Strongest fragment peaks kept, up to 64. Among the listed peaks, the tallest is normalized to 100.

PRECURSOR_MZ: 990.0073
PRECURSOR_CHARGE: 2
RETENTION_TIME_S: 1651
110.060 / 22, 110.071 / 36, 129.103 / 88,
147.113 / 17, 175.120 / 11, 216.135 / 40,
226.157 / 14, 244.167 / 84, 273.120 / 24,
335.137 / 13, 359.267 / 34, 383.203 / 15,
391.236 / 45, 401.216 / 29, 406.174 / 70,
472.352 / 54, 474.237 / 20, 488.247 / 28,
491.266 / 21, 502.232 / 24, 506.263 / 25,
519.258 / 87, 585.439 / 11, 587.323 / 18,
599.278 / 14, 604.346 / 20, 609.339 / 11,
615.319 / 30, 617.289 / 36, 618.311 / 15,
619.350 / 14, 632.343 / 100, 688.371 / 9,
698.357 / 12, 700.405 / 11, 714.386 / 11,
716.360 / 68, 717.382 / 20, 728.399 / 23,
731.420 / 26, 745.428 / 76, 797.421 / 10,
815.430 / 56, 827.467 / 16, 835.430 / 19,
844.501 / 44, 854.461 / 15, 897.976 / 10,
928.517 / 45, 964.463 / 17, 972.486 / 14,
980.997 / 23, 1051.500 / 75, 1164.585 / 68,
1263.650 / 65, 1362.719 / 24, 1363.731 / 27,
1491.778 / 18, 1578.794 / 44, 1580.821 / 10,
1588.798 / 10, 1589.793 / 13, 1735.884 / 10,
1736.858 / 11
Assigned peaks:
147.11  y1+
244.17  y2+
391.24  y3+
506.26  y4+
619.35  y5+
835.43  y7+
964.46  y8+
1051.50  y9+
1164.59  y10+
1263.65  y11+
1362.72  y12+
1491.78  y13+
1578.79  y14+
273.12  b4+
401.22  b5+
488.25  b6+
617.29  b7+
716.36  b8+
815.43  b9+
928.52  b10+
129.10  y1-H2O+
226.16  y2-H2O+
383.20  b5-H2O+
599.28  b7-H2O+
698.36  b8-H2O+
797.42  b9-H2O+
981.00  p-H2O++
216.14  int(SK)
1363.73  y12+ iso1
First choice: GGASKSEVVISESEIDFPK
Estimated probability: 0.99
Also possible: none
Mods: none
Calculated mass: 1977.9895 Da
Precursor error: +5.3 ppm
Bond coverage: 14 of 18
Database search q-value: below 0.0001
From protein: 2-oxoglutarate oxidoreductase gamma subunit (korG, Q6LXN4)
Organism: Methanococcus maripaludis

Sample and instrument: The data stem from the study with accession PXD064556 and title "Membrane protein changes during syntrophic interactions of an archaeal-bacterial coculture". Organisms in this study: Nitratidesulfovibrio vulgaris str. Hildenborough and Methanococcus maripaludis S2. Sample conditions: material: whole cells; medium: CCMA medium, anaerobic, 37 °C; time: stationary phase. enzyme=trypsin. The peptide ions were fragmented by HCD; the mass spectrometer was Orbitrap Exploris 480.